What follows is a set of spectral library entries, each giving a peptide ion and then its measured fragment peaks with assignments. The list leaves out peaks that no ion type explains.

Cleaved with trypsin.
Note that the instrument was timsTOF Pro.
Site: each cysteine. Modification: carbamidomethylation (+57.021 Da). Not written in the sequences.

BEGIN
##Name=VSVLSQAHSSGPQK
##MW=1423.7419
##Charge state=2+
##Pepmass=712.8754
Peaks
242.113, 89 = int. SGP
286.171, 113 = b3
372.222, 81 = y3
429.240, 97 = y4
504.743, 92 = y10-H2O^2
516.268, 59 = y5
561.278, 75 = y11-H2O^2
570.288, 81 = y11^2
603.309, 357 = y6
619.826, 142 = y12^2
654.333, 139 = y13-H2O^2
667.369, 80 = b7-H2O
685.379, 57 = b7
703.884, 64 = precursor-H2O^2
740.369, 501 = y7
811.397, 119 = y8
922.452, 80 = y9-NH3
939.461, 284 = y9
1026.489, 999 = y10
1325.678, 481 = y13
END
ID confidence: 0.99